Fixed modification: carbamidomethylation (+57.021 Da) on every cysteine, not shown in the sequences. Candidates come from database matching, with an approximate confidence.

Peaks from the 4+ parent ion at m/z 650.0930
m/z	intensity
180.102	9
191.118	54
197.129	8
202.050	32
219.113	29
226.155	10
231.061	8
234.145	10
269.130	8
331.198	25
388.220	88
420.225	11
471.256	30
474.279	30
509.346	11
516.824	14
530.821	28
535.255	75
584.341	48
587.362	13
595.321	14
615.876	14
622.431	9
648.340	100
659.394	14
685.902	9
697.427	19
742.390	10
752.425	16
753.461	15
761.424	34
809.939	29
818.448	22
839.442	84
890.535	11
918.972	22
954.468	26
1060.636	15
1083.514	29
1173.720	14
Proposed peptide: KPVALLMHGLLGSADDW[+31.9898]LLM[+15.9949]GPSK
Conf.: very likely, 90%
Elemental formula: C116H189N29O34S2
Calculated monoisotopic mass: 2596.3393 Da
Share of listed intensity explained: 66%
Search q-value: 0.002
Protein: Egg-specific protein (693022, Q17219)
Position in protein: 233-256
Taxon: Bombyx mori
Stretches of unproven order: K1-P2, V3-L5, M7-H8, A14-D15, S23-K24
Labelled peaks: [(648.340, "y6"), (388.220, "y4"), (535.255, "y5"), (584.341, "y6-CH4SO"), (761.424, "y7"), (474.279, "b9^2"), (471.256, "y5-CH4SO"), (809.939, "b16^2"), (530.821, "b10^2"), (331.198, "y3"), (918.972, "b17^2"), (697.427, "y7-CH4SO"), (752.425, "b15^2"), (1060.636, "b10"), (1173.720, "b11"), (659.394, "b13^2"), (615.876, "b12^2"), (587.362, "b11^2"), (890.535, "b8"), (509.346, "b5"), (234.145, "y2"), (226.155, "b2"), (685.902, "b14-H2O^2"), (622.431, "b6"), (231.061, "internal DD"), (197.129, "internal PV")]

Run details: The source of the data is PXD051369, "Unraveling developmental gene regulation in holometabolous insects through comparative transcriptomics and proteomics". Sample source (organism): Bombyx mori. The sample: material: whole animal; time: egg, freshly laid (white); stage: egg. Protease for the digest: trypsin. Peptides were fragmented with HCD and the spectra were recorded on Orbitrap Exploris 480.